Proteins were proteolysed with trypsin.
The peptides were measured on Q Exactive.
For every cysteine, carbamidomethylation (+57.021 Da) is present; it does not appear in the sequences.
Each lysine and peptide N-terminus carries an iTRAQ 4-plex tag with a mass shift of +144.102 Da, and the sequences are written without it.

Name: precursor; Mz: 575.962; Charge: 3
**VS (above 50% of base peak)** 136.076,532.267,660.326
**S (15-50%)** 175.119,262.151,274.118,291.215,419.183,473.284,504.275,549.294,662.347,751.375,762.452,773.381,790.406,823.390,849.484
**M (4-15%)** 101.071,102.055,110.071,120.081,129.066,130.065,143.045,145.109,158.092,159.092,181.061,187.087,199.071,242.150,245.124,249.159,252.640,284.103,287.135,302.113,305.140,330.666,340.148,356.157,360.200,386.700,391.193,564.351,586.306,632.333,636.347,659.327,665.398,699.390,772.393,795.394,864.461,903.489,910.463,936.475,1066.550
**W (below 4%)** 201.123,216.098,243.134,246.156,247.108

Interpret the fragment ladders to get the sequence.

With m/z 575.962 and charge 3+, the precursor has a neutral mass of 1724.864 Da.

In the y series, reading runs from the C-terminus and begins at water plus a proton (19.018):
y1 175.119: +156.101 = R
y2 262.151: +87.032 = S
y3 391.193: +129.042 = E
y4 504.275: +113.082 = L/I
y6 662.347: +158.072 = tentatively A + S, or G + T, order unknown
y7 790.406: +128.059 = Q
y8 903.489: +113.083 = L/I
y9 1066.550: +163.061 = Y
Taking the last y ion from MH+ leaves 659.32 = an unread stretch

Here is the b series, read from the N-terminus and starting from a proton (1.007):
b1 305.140: +304.133 = C(+57.02) with the terminal +144.10
b ion 419.183: +114.043 = perhaps N, or G + G
b ion 532.267: +113.084 = L/I
b ion 660.326: +128.059 = Q
b ion 823.390: +163.064 = Y
b ion 936.475: +113.085 = L/I

These singly charged ions give only part of the sequence: C<114.043>LQYLQ<158.072>LESR. Any L could be I.

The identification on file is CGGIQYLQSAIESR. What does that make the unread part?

114.043: GG, 114.043 by calculation
158.072: SA, 158.069 by calculation
Peptide mass: 1724.864 Da (calculated).

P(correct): 99%
Explained peaks: 101.07 = Imm-Q; 102.06 = Imm-E; 136.08 = Imm-Y; 145.11 = tag ion; 158.09 = y1-17; 175.12 = y1; 216.10 = internal QS; 242.15 = internal IQ; 243.13 = internal IE; 245.12 = y2-17; 252.64 = y4^2; 262.15 = y2; 287.14 = internal QSA; 305.14 = b1; 386.70 = y7-18^2; 391.19 = y3; 419.18 = b3; 504.28 = y4; 532.27 = b4; 632.33 = a5; 660.33 = b5; 662.35 = y6; 772.39 = y7-18; 773.38 = y7-17; 790.41 = y7; 795.39 = a6; 823.39 = b6; 903.49 = y8; 936.48 = b7; 1066.55 = y9